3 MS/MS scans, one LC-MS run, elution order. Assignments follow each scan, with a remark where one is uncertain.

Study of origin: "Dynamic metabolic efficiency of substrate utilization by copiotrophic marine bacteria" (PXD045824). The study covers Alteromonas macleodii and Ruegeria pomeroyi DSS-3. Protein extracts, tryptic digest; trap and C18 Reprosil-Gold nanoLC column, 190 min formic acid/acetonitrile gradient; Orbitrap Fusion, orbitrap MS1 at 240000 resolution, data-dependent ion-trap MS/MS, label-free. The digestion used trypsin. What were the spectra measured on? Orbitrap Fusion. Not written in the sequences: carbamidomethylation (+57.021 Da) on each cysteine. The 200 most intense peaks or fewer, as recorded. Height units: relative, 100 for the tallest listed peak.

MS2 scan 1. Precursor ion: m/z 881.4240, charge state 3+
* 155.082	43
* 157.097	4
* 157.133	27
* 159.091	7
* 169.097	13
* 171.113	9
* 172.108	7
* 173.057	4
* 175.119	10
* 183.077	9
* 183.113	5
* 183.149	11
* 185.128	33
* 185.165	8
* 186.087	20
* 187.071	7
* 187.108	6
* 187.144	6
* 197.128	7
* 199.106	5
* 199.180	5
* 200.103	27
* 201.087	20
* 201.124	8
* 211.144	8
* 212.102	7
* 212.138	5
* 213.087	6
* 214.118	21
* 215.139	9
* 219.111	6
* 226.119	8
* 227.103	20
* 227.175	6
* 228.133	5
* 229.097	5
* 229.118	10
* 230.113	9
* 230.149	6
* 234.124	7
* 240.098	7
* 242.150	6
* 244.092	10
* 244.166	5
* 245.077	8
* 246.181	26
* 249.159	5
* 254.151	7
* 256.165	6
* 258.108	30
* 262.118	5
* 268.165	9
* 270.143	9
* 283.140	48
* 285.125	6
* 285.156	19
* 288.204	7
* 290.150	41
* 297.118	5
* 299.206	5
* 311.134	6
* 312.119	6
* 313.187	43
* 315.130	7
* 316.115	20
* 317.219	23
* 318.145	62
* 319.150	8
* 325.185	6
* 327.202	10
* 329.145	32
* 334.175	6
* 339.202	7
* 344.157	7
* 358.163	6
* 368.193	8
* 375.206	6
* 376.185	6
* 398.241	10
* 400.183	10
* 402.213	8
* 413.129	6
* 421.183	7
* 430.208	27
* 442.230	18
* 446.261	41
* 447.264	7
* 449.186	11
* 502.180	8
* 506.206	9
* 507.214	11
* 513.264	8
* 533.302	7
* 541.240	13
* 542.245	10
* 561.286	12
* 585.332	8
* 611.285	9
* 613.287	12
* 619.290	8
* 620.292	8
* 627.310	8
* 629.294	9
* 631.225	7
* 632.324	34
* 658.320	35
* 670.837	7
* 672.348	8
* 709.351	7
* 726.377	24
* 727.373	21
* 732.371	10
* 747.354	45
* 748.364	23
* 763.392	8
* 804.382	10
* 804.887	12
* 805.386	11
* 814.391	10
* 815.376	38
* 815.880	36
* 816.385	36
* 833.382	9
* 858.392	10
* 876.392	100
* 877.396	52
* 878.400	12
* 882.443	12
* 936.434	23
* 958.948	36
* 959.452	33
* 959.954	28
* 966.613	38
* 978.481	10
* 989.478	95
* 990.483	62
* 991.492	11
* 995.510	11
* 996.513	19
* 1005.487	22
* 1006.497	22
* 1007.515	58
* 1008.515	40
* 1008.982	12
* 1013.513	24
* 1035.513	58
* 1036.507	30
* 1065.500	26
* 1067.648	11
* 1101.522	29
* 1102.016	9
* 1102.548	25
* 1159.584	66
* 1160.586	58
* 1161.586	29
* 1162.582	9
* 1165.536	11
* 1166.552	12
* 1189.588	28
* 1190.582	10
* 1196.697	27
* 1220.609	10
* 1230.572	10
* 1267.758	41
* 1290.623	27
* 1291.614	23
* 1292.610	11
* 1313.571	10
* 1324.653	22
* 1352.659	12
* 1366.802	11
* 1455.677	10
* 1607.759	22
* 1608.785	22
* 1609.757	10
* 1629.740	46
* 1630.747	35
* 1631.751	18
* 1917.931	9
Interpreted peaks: nothing assigned
ID: not identified
Measured neutral mass: 2641.250 Da

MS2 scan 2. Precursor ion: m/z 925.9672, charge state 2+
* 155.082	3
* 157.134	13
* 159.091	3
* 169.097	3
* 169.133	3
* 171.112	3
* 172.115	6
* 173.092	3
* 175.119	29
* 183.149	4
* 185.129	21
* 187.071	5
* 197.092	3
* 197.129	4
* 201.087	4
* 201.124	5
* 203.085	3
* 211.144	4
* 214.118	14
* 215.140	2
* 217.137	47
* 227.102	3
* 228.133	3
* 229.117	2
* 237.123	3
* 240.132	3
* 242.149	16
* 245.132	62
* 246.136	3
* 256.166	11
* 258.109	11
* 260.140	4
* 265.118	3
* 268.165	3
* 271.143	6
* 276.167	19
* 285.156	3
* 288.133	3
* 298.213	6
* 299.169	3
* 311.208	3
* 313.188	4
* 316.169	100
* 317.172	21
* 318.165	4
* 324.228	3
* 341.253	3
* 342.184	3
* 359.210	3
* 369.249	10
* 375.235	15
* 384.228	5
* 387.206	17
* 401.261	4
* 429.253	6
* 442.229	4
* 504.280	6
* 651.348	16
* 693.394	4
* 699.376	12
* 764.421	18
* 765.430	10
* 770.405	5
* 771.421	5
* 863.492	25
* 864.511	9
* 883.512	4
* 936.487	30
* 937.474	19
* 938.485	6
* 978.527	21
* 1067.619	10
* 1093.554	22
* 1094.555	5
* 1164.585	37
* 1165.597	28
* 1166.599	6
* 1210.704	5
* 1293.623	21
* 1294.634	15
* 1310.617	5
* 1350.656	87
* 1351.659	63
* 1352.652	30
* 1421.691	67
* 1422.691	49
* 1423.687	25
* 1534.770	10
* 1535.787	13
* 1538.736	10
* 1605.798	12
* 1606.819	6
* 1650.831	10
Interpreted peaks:
175.119,y(1) +R
276.167,y(2) +T
375.235,y(3) +V
504.280,y(4) +E
651.348,y(5) +F
764.421,y(6) +L
863.492,y(7) +V
978.527,y(8) +D
1093.554,y(9) +D
1164.585,y(10) +A
1293.623,y(11) +E
1350.656,y(12) +G
1421.691,y(13) +A
1534.770,y(14) +L
1605.798,y(15) +A
245.132,b(2) +ML
316.169,b(3) +A
429.253,b(4) +L
217.137,a(2)
401.261,a(4)
157.134,int LA-CO
173.092,int EA-CO
185.129,int LA
187.071,int GE
201.087,int EA
201.124,int VT
229.117,int EV
242.149,int LAG
256.166,int ALA
258.109,int AGE
298.213,int LAL
313.188,int ALAG
369.249,int LALA
246.136,b(2) M+1
317.172,b(3) M+1
765.430,y(6) M+1
1094.555,y(9) M+1
1165.597,y(10) M+1
1166.599,y(10) M+2
1294.634,y(11) M+1
1351.659,y(12) M+1
1352.652,y(12) M+2
1422.691,y(13) M+1
1423.687,y(13) M+2
ID: MLALAGEADDVLFEVTR at M+1
Certainty: very high, 99%
Mods: none
Intensity explained: 78%
Measured neutral mass: 1849.920 Da (M+1 peak)

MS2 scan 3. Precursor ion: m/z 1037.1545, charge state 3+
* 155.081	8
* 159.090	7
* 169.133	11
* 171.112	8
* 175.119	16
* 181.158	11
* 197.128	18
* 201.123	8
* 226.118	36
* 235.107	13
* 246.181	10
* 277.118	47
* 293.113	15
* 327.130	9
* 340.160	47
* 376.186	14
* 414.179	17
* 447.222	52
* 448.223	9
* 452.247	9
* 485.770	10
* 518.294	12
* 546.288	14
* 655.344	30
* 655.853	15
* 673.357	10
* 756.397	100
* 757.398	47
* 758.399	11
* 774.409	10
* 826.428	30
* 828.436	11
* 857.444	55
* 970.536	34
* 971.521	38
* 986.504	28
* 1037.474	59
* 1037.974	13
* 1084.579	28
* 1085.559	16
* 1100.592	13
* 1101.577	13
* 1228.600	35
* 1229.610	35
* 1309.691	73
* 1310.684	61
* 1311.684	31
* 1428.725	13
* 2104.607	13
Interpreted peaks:
246.181,y(2) +VK
774.409,y(6)
970.536,y(8) +PV
485.770,y(8)++
1084.579,y(9) +N
1309.691,y(11) +PQ
655.344,y(11)++
756.397,y(6)-H2O
235.107,a(2)
340.160,int PQN
414.179,int PGMQ
159.090,imm. W
757.398,y(6)-H2O M+1
758.399,y(6)-H2O M+2
1310.684,y(11) M+1
1311.684,y(11) M+2
ID: DFPGMQGATYYYYEIPQNPVNDWLVK at M+1
Certainty: low, 60%
Measured neutral mass: 3108.442 Da (M+1 peak)